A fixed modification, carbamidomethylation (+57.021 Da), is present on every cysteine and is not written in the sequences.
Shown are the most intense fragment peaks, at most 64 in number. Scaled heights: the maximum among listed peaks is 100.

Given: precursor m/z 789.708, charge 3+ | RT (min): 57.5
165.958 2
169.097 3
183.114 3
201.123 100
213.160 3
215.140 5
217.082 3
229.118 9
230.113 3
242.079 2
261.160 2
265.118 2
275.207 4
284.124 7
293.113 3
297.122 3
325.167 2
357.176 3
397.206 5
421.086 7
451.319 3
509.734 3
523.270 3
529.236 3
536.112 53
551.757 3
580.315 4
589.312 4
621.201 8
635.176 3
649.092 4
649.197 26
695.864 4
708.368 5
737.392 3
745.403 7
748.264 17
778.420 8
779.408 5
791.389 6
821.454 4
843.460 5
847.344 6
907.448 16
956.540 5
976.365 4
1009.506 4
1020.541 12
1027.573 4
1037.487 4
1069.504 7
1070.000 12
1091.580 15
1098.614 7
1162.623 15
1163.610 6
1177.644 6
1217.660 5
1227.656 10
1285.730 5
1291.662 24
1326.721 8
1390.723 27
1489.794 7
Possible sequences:
- ICTDCDLVVEAAIENM(+15.99)EIKK 90%
Mods: oxidation on M16; Formula: C98H167N25O36S3; Calculated monoisotopic mass: 2366.1168 Da; Explained intensity: 32%; Protein match: 3-hydroxybutyryl-CoA dehydrogenase (ANACAC_00254, B0M9N2); Residues: 76-95; Organism: Anaerostipes caccae; Measured neutral mass: 2366.102 Da; Specificity: one end was not made by the enzyme
Assignments: 275.207: y2 | 357.176: internal IEN | 695.864: y12 2+ | 745.403: y13 2+ | 778.420: y6 | 843.460: y7-CH4SO | 907.448: y7 | 956.540: y8-CH4SO | 1020.541: y8 | 1027.573: y9-CH4SO | 1091.580: y9 | 1098.614: y10-CH4SO | 1162.623: y10 | 1227.656: y11-CH4SO | 1291.662: y11 | 1326.721: y12-CH4SO | 1390.723: y12 | 1489.794: y13

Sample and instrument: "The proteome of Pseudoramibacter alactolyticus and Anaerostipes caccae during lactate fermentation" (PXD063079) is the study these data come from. The study's record names Anaerostipes caccae and Pseudoramibacter alactolyticus. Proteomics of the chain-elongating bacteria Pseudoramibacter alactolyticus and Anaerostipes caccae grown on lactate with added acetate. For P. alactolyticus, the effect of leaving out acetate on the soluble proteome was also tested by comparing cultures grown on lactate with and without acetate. Sample details: material: cells; time: mid-exponential phase. The digest was prepared with trypsin. For these measurements the instrument was Q Exactive and fragmentation was done by HCD.